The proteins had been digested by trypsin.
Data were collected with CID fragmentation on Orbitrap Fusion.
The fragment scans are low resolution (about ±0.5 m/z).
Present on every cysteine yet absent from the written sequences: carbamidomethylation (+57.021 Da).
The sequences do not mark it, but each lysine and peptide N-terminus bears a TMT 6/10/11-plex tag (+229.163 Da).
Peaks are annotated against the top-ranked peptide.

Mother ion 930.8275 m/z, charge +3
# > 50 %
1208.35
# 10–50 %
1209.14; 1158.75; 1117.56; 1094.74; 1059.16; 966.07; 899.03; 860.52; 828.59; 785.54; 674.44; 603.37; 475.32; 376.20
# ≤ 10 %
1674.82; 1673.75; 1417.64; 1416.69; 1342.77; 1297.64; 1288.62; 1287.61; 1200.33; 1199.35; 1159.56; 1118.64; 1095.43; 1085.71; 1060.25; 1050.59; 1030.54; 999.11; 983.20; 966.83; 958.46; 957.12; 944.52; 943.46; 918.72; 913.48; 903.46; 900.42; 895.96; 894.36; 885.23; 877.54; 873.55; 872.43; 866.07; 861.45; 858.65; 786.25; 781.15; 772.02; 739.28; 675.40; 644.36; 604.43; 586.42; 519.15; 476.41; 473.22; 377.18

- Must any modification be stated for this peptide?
  No.

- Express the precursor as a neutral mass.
  A neutral mass of 2789.461 Da follows from (m/z − 1.00728) × 3.

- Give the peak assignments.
  - y1, 376.20
- y1 M+1, 377.18
- y2, 475.32
- y2 M+1, 476.41
- y3-NH3, 586.42
- y3, 603.37
- y3 M+1, 604.43
- y4, 674.44
- y4 M+1, 675.40
- b14-H2O++, 828.59
- y5, 860.52
- y5 M+1, 861.45
- b15++, 866.07
- b6, 872.43
- b6 M+1, 873.55
- y6-H2O, 913.48
- b7, 943.46
- b7 M+1, 944.52
- b17++, 966.07
- b8, 1030.54
- b18++, 1059.16
- b19++, 1094.74
- y8, 1117.56
- y8 M+1, 1118.64
- b20++ or b9, 1158.75
- b21++, 1208.35
- b10, 1287.61
- b10 M+1, 1288.62
- b11, 1416.69
- b11 M+1, 1417.64
- b14, 1673.75
- b14 M+1, 1674.82

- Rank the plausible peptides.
  LSQNSLASQEEGSLGEAWAQVK (confidence 0.99)